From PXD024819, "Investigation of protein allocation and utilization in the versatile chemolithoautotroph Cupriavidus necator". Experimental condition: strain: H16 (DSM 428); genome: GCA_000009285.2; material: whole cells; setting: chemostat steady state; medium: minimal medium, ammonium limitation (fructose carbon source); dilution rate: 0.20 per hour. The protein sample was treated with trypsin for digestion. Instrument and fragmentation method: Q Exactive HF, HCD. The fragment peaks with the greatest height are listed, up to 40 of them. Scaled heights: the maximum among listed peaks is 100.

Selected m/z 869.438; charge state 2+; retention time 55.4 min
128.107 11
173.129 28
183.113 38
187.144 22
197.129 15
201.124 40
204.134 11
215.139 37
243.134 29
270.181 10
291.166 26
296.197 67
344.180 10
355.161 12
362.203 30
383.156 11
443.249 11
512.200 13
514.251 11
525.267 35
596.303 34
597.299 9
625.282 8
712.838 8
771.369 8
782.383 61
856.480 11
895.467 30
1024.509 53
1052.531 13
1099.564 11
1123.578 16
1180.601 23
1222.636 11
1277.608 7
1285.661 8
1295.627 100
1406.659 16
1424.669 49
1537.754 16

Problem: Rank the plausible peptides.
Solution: VTLEN[Deamidated]GVEIWAYASGK - 0.99

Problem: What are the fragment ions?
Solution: 204.134 y(2) | 291.166 y(3) | 362.203 y(4) | 525.267 y(5) | 596.303 y(6) | 782.383 y(7) | 895.467 y(8) | 1024.509 y(9) | 1123.578 y(10) | 1180.601 y(11) | 1295.627 y(12) | 1424.669 y(13) | 712.838 y(13)²⁺ | 1537.754 y(14) | 201.124 b(2) | 443.249 b(4) | 1277.608 y(12)-H2O | 1406.659 y(13)-H2O | 183.113 b(2)-H2O | 296.197 b(3)-H2O | 173.129 a(2) | 187.144 int. TL-CO | 197.129 int. TL-H2O | 215.139 int. TL | 243.134 int. LE | 344.180 int. TLE

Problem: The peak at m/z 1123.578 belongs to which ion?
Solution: The peak at m/z 1123.578 is the ion y(10), which here means the last 10 residues (VEIWAYASGK), charge 1+.

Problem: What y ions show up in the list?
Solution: y2, y3, y4, y5, y6, y7, y8, y9, y10, y11, y12, y13 and y14.

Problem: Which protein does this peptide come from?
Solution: Translation initiation factor IF-1 1 (infA1, Q0K8Z9), residues 24 to 39.

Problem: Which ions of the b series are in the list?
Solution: b2 and b4.